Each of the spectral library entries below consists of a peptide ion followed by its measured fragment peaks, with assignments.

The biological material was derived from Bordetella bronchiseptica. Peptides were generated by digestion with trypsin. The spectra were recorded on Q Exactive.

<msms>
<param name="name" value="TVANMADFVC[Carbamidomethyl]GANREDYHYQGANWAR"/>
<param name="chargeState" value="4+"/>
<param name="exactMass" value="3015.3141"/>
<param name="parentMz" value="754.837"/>
<data>
<p mz="101.071" intensity="133" ion="immonium Q"/>
<p mz="104.053" intensity="64" ion="immonium M"/>
<p mz="110.072" intensity="256" ion="immonium H"/>
<p mz="120.081" intensity="396" ion="immonium F"/>
<p mz="128.107" intensity="68"/>
<p mz="129.103" intensity="195"/>
<p mz="130.066" intensity="94"/>
<p mz="130.087" intensity="76"/>
<p mz="136.076" intensity="326" ion="immonium Y"/>
<p mz="141.066" intensity="48"/>
<p mz="141.102" intensity="55"/>
<p mz="147.113" intensity="134"/>
<p mz="158.093" intensity="36" ion="y1-NH3"/>
<p mz="159.092" intensity="44" ion="immonium W"/>
<p mz="169.061" intensity="51"/>
<p mz="169.098" intensity="57"/>
<p mz="170.093" intensity="43"/>
<p mz="173.129" intensity="1000" ion="a2"/>
<p mz="175.119" intensity="89" ion="y1"/>
<p mz="183.149" intensity="39"/>
<p mz="186.088" intensity="220" ion="AN internal"/>
<p mz="201.124" intensity="318" ion="b2"/>
<p mz="211.144" intensity="33"/>
<p mz="231.113" intensity="37"/>
<p mz="235.118" intensity="77"/>
<p mz="244.166" intensity="63" ion="a3"/>
<p mz="245.095" intensity="33"/>
<p mz="246.092" intensity="41" ion="NM internal"/>
<p mz="272.161" intensity="49" ion="b3"/>
<p mz="300.101" intensity="37"/>
<p mz="301.132" intensity="56" ion="YH internal"/>
<p mz="315.166" intensity="41"/>
<p mz="317.128" intensity="88" ion="ANM internal"/>
<p mz="343.235" intensity="56"/>
<p mz="353.182" intensity="35"/>
<p mz="380.171" intensity="37"/>
<p mz="456.292" intensity="37"/>
<p mz="471.329" intensity="40"/>
<p mz="551.763" intensity="38" ion="y9++"/>
<p mz="674.337" intensity="86" ion="y6"/>
<p mz="687.402" intensity="41"/>
<p mz="699.356" intensity="42"/>
<p mz="800.488" intensity="36"/>
<p mz="802.396" intensity="89" ion="y7"/>
<p mz="834.368" intensity="37"/>
<p mz="835.396" intensity="37"/>
<p mz="853.422" intensity="73"/>
<p mz="855.427" intensity="40"/>
<p mz="867.472" intensity="91"/>
<p mz="887.521" intensity="66"/>
<p mz="939.407" intensity="40" ion="y24+++"/>
<p mz="942.468" intensity="56"/>
<p mz="943.452" intensity="44"/>
<p mz="954.429" intensity="40" ion="y16++"/>
<p mz="965.455" intensity="107" ion="y8"/>
<p mz="1014.473" intensity="38"/>
<p mz="1016.539" intensity="38"/>
<p mz="1034.452" intensity="98" ion="y17++"/>
<p mz="1083.976" intensity="61" ion="y18++"/>
<p mz="1089.534" intensity="38"/>
<p mz="1157.511" intensity="45" ion="y19++"/>
<p mz="1215.034" intensity="73" ion="y20++"/>
<p mz="1250.553" intensity="40" ion="y21++"/>
<p mz="1265.585" intensity="33" ion="y10"/>
</data>
</msms>
Probability: 99%

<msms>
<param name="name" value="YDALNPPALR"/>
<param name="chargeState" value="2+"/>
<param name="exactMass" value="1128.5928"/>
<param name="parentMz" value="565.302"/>
<data>
<p mz="104.421" intensity="23"/>
<p mz="119.049" intensity="34"/>
<p mz="120.081" intensity="32"/>
<p mz="126.055" intensity="15"/>
<p mz="136.075" intensity="605" ion="immonium Y"/>
<p mz="157.133" intensity="99" ion="AL-CO internal"/>
<p mz="158.092" intensity="15" ion="y1-NH3"/>
<p mz="169.097" intensity="42" ion="PA internal"/>
<p mz="175.119" intensity="193" ion="y1"/>
<p mz="183.112" intensity="25"/>
<p mz="183.149" intensity="25"/>
<p mz="184.107" intensity="25" ion="NP-CO internal"/>
<p mz="185.128" intensity="73" ion="AL internal"/>
<p mz="187.071" intensity="36" ion="DA internal"/>
<p mz="191.117" intensity="24"/>
<p mz="195.076" intensity="14"/>
<p mz="205.097" intensity="23"/>
<p mz="207.113" intensity="51"/>
<p mz="212.102" intensity="17" ion="NP internal"/>
<p mz="228.133" intensity="50" ion="LN internal"/>
<p mz="233.091" intensity="224"/>
<p mz="250.119" intensity="20"/>
<p mz="251.102" intensity="224" ion="a2"/>
<p mz="251.128" intensity="15"/>
<p mz="266.149" intensity="47" ion="PPA internal"/>
<p mz="271.175" intensity="26" ion="y2-NH3"/>
<p mz="277.176" intensity="30" ion="y5++"/>
<p mz="278.113" intensity="26"/>
<p mz="279.097" intensity="855" ion="b2"/>
<p mz="282.182" intensity="14" ion="PAL internal"/>
<p mz="299.171" intensity="36" ion="ALN internal"/>
<p mz="300.155" intensity="22" ion="DAL internal"/>
<p mz="304.129" intensity="31"/>
<p mz="317.170" intensity="21"/>
<p mz="322.138" intensity="20" ion="a3"/>
<p mz="331.092" intensity="80"/>
<p mz="350.134" intensity="448" ion="b3"/>
<p mz="351.239" intensity="17"/>
<p mz="359.238" intensity="27" ion="y3"/>
<p mz="379.233" intensity="33" ion="PPAL internal"/>
<p mz="393.138" intensity="29"/>
<p mz="396.261" intensity="33"/>
<p mz="397.242" intensity="21"/>
<p mz="417.213" intensity="52"/>
<p mz="417.661" intensity="16"/>
<p mz="418.199" intensity="14"/>
<p mz="419.157" intensity="23"/>
<p mz="435.223" intensity="28"/>
<p mz="439.262" intensity="49" ion="y4-NH3"/>
<p mz="442.276" intensity="16"/>
<p mz="456.292" intensity="174" ion="y4"/>
<p mz="464.178" intensity="15"/>
<p mz="493.313" intensity="54"/>
<p mz="519.293" intensity="14"/>
<p mz="535.336" intensity="31"/>
<p mz="536.318" intensity="116" ion="y5-NH3"/>
<p mz="553.345" intensity="1000" ion="y5"/>
<p mz="650.361" intensity="79" ion="y6-NH3"/>
<p mz="652.413" intensity="36"/>
<p mz="667.387" intensity="471" ion="y6"/>
<p mz="678.358" intensity="21"/>
<p mz="780.470" intensity="136" ion="y7"/>
<p mz="851.508" intensity="136" ion="y8"/>
<p mz="966.533" intensity="81" ion="y9"/>
</data>
</msms>
Probability: 99%

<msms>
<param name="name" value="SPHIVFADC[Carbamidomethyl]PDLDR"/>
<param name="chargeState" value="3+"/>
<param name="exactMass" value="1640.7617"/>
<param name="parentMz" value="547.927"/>
<data>
<p mz="102.055" intensity="125"/>
<p mz="102.427" intensity="76"/>
<p mz="103.375" intensity="79"/>
<p mz="104.406" intensity="147"/>
<p mz="104.413" intensity="250"/>
<p mz="110.072" intensity="502" ion="immonium H"/>
<p mz="113.071" intensity="97"/>
<p mz="115.051" intensity="78"/>
<p mz="116.071" intensity="77"/>
<p mz="120.081" intensity="993" ion="immonium F"/>
<p mz="129.102" intensity="262"/>
<p mz="130.065" intensity="98"/>
<p mz="130.086" intensity="134"/>
<p mz="133.043" intensity="428" ion="immonium C(cam)"/>
<p mz="133.061" intensity="160"/>
<p mz="136.076" intensity="1000"/>
<p mz="139.323" intensity="88"/>
<p mz="141.102" intensity="102"/>
<p mz="143.117" intensity="248"/>
<p mz="159.077" intensity="213"/>
<p mz="159.091" intensity="453"/>
<p mz="160.838" intensity="97"/>
<p mz="169.097" intensity="170"/>
<p mz="170.060" intensity="211"/>
<p mz="171.112" intensity="250"/>
<p mz="173.128" intensity="264"/>
<p mz="175.118" intensity="762" ion="y1"/>
<p mz="187.144" intensity="169"/>
<p mz="201.124" intensity="127"/>
<p mz="212.101" intensity="103"/>
<p mz="223.154" intensity="139"/>
<p mz="234.354" intensity="83"/>
<p mz="235.143" intensity="428"/>
<p mz="251.148" intensity="130"/>
<p mz="255.196" intensity="85"/>
<p mz="263.138" intensity="146"/>
<p mz="272.172" intensity="98"/>
<p mz="304.140" intensity="98" ion="b3-H2O"/>
<p mz="322.152" intensity="135" ion="b3"/>
<p mz="346.176" intensity="101"/>
<p mz="350.217" intensity="113" ion="HIV internal"/>
<p mz="377.196" intensity="104"/>
<p mz="403.230" intensity="334" ion="y3"/>
<p mz="417.654" intensity="211"/>
<p mz="435.234" intensity="109" ion="b4"/>
<p mz="518.259" intensity="152" ion="y4"/>
<p mz="534.301" intensity="104" ion="b5"/>
<p mz="554.329" intensity="182"/>
<p mz="571.362" intensity="102"/>
<p mz="615.307" intensity="396" ion="y5"/>
<p mz="618.326" intensity="153"/>
<p mz="707.938" intensity="93"/>
<p mz="755.473" intensity="98"/>
<p mz="898.529" intensity="288"/>
<p mz="910.419" intensity="131"/>
<p mz="1505.150" intensity="108"/>
</data>
</msms>
Probability: 99%

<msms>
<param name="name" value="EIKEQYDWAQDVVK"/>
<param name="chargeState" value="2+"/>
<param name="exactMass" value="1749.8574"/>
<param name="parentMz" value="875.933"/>
<data>
<p mz="101.071" intensity="63" ion="immonium Q"/>
<p mz="102.055" intensity="59" ion="a1"/>
<p mz="104.407" intensity="38"/>
<p mz="110.071" intensity="51"/>
<p mz="120.081" intensity="56"/>
<p mz="127.086" intensity="43"/>
<p mz="129.066" intensity="34"/>
<p mz="129.102" intensity="1000" ion="y1-H2O"/>
<p mz="130.065" intensity="61"/>
<p mz="130.086" intensity="144" ion="y1-NH3"/>
<p mz="136.076" intensity="67" ion="immonium Y"/>
<p mz="145.097" intensity="60"/>
<p mz="147.113" intensity="231" ion="y1"/>
<p mz="158.093" intensity="31"/>
<p mz="159.091" intensity="165" ion="immonium W"/>
<p mz="173.092" intensity="69"/>
<p mz="175.119" intensity="137"/>
<p mz="183.149" intensity="34"/>
<p mz="187.071" intensity="39"/>
<p mz="187.107" intensity="37"/>
<p mz="195.113" intensity="44"/>
<p mz="197.128" intensity="51"/>
<p mz="209.091" intensity="33"/>
<p mz="215.139" intensity="210" ion="a2"/>
<p mz="227.102" intensity="34"/>
<p mz="240.096" intensity="39"/>
<p mz="240.134" intensity="73"/>
<p mz="244.092" intensity="73"/>
<p mz="246.181" intensity="167" ion="y2"/>
<p mz="288.133" intensity="33"/>
<p mz="315.128" intensity="53" ion="AQD internal"/>
<p mz="334.105" intensity="61"/>
<p mz="343.161" intensity="37" ion="QDV internal"/>
<p mz="345.248" intensity="73" ion="y3"/>
<p mz="386.203" intensity="37" ion="KEQ internal"/>
<p mz="460.275" intensity="59" ion="y4"/>
<p mz="468.223" intensity="33"/>
<p mz="482.260" intensity="100" ion="b4-H2O"/>
<p mz="500.270" intensity="85" ion="b4"/>
<p mz="520.285" intensity="40"/>
<p mz="577.308" intensity="173"/>
<p mz="602.338" intensity="31"/>
<p mz="628.329" intensity="33" ion="b5"/>
<p mz="659.368" intensity="81" ion="y6"/>
<p mz="750.430" intensity="103"/>
<p mz="754.866" intensity="53" ion="y12++"/>
<p mz="755.365" intensity="77" ion="y12++ M+1"/>
<p mz="763.376" intensity="43"/>
<p mz="802.421" intensity="65"/>
<p mz="812.405" intensity="71"/>
<p mz="845.453" intensity="106" ion="y7"/>
<p mz="867.432" intensity="35" ion="precursor-NH3++"/>
<p mz="915.504" intensity="30"/>
<p mz="933.429" intensity="58"/>
<p mz="960.478" intensity="69" ion="y8"/>
<p mz="961.468" intensity="36"/>
<p mz="999.510" intensity="60"/>
<p mz="1123.541" intensity="90" ion="y9"/>
<p mz="1234.583" intensity="40" ion="y10-NH3"/>
<p mz="1251.595" intensity="71" ion="y10"/>
<p mz="1263.575" intensity="32"/>
<p mz="1380.646" intensity="89" ion="y11"/>
<p mz="1508.713" intensity="34"/>
<p mz="1535.735" intensity="278"/>
</data>
</msms>
Probability: 99%

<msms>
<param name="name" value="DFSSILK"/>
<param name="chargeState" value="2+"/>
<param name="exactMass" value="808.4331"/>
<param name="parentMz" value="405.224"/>
<data>
<p mz="104.368" intensity="100"/>
<p mz="104.372" intensity="122"/>
<p mz="104.379" intensity="254"/>
<p mz="105.191" intensity="95"/>
<p mz="120.081" intensity="852" ion="immonium F"/>
<p mz="120.483" intensity="86"/>
<p mz="122.202" intensity="83"/>
<p mz="129.102" intensity="181" ion="y1-H2O"/>
<p mz="129.771" intensity="95"/>
<p mz="130.065" intensity="229"/>
<p mz="130.086" intensity="232" ion="y1-NH3"/>
<p mz="147.113" intensity="223" ion="y1"/>
<p mz="172.075" intensity="150"/>
<p mz="175.073" intensity="86" ion="SS internal"/>
<p mz="175.087" intensity="297"/>
<p mz="229.631" intensity="103"/>
<p mz="235.108" intensity="1000" ion="a2"/>
<p mz="250.792" intensity="88"/>
<p mz="260.196" intensity="245" ion="y2"/>
<p mz="270.144" intensity="293" ion="SSI-H2O internal"/>
<p mz="270.664" intensity="89"/>
<p mz="288.155" intensity="185" ion="SSI internal"/>
<p mz="350.559" intensity="89"/>
<p mz="373.287" intensity="95" ion="y3"/>
<p mz="417.518" intensity="193"/>
<p mz="425.706" intensity="101"/>
<p mz="547.345" intensity="206" ion="y5"/>
</data>
</msms>
Probability: 99%

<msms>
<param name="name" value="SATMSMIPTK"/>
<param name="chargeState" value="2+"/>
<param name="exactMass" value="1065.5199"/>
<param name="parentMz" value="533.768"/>
<data>
<p mz="101.071" intensity="36"/>
<p mz="102.055" intensity="21"/>
<p mz="104.053" intensity="105" ion="immonium M"/>
<p mz="110.072" intensity="78"/>
<p mz="115.087" intensity="17"/>
<p mz="120.081" intensity="112"/>
<p mz="129.066" intensity="17"/>
<p mz="129.102" intensity="136" ion="y1-H2O"/>
<p mz="130.087" intensity="94" ion="y1-NH3"/>
<p mz="131.082" intensity="541" ion="a2"/>
<p mz="136.076" intensity="132"/>
<p mz="138.055" intensity="36"/>
<p mz="141.102" intensity="17"/>
<p mz="143.082" intensity="20"/>
<p mz="143.118" intensity="21"/>
<p mz="147.102" intensity="27"/>
<p mz="147.113" intensity="225" ion="y1"/>
<p mz="155.082" intensity="22" ion="AT-H2O internal"/>
<p mz="157.097" intensity="212"/>
<p mz="159.077" intensity="336" ion="b2"/>
<p mz="169.133" intensity="17"/>
<p mz="171.113" intensity="82" ion="PT-CO internal"/>
<p mz="173.092" intensity="46" ion="AT internal"/>
<p mz="173.129" intensity="17"/>
<p mz="175.120" intensity="75"/>
<p mz="185.130" intensity="19"/>
<p mz="187.108" intensity="28"/>
<p mz="191.085" intensity="28" ion="MS-CO internal"/>
<p mz="199.108" intensity="107" ion="PT internal"/>
<p mz="205.100" intensity="223" ion="TM-CO internal"/>
<p mz="214.119" intensity="57"/>
<p mz="215.084" intensity="19" ion="TM-H2O internal"/>
<p mz="215.103" intensity="42"/>
<p mz="217.118" intensity="17"/>
<p mz="219.080" intensity="116" ion="MS internal"/>
<p mz="230.150" intensity="31" ion="y2-H2O"/>
<p mz="232.128" intensity="23" ion="a3"/>
<p mz="233.096" intensity="50" ion="TM internal"/>
<p mz="240.135" intensity="26"/>
<p mz="242.113" intensity="138" ion="b3-H2O"/>
<p mz="248.161" intensity="170" ion="y2"/>
<p mz="258.145" intensity="57"/>
<p mz="260.125" intensity="149" ion="b3"/>
<p mz="297.156" intensity="48"/>
<p mz="302.116" intensity="65" ion="TMS-H2O internal"/>
<p mz="320.127" intensity="55" ion="TMS internal"/>
<p mz="327.201" intensity="72" ion="y3-H2O"/>
<p mz="332.110" intensity="49" ion="MSM-H2O internal"/>
<p mz="332.164" intensity="21" ion="SMI internal"/>
<p mz="345.213" intensity="1000" ion="y3"/>
<p mz="350.122" intensity="27" ion="MSM internal"/>
<p mz="433.158" intensity="47"/>
<p mz="442.174" intensity="34"/>
<p mz="458.297" intensity="71" ion="y4"/>
<p mz="460.186" intensity="25" ion="b5-H2O"/>
<p mz="574.335" intensity="31"/>
<p mz="589.336" intensity="30" ion="y5"/>
<p mz="591.219" intensity="18"/>
<p mz="673.006" intensity="17"/>
<p mz="676.370" intensity="265" ion="y6"/>
<p mz="704.318" intensity="20" ion="b7-H2O"/>
<p mz="768.611" intensity="17"/>
<p mz="807.408" intensity="66" ion="y7"/>
<p mz="908.454" intensity="46" ion="y8"/>
</data>
</msms>
Probability: 99%